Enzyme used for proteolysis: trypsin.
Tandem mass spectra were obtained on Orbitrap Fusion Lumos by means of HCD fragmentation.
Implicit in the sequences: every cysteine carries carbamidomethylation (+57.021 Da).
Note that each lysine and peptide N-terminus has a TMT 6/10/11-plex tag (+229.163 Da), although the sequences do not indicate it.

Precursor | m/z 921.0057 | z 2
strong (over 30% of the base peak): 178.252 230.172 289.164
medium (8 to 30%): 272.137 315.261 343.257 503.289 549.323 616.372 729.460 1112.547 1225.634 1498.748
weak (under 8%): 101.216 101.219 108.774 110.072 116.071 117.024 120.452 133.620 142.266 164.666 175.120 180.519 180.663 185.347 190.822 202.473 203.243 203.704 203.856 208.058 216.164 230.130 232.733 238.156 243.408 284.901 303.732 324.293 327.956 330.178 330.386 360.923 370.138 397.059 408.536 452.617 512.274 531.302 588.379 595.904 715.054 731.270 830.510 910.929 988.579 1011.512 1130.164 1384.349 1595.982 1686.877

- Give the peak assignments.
  - y1 +R, 175.120
- y2 +N, 289.164
- y9, 1011.512
- y10 +T, 1112.547
- y11 +L, 1225.634
- y13 +CI, 1498.748
- b1 +L, 343.257
- b2 +C, 503.289
- b3 +I, 616.372
- b4 +L, 729.460
- b5 +T, 830.510
- b7 +TG, 988.579
- y2-NH3, 272.137
- a1, 315.261
- a3, 588.379
- immonium H, 110.072
- tag ion, 230.172

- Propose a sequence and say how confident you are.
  {"LCILTTGHQALDNR": 0.99}

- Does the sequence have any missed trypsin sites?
  None were missed.

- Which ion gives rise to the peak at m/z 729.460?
  At m/z 729.460 the ion is b4, which denotes the first 4 residues (LCIL), charge 1+.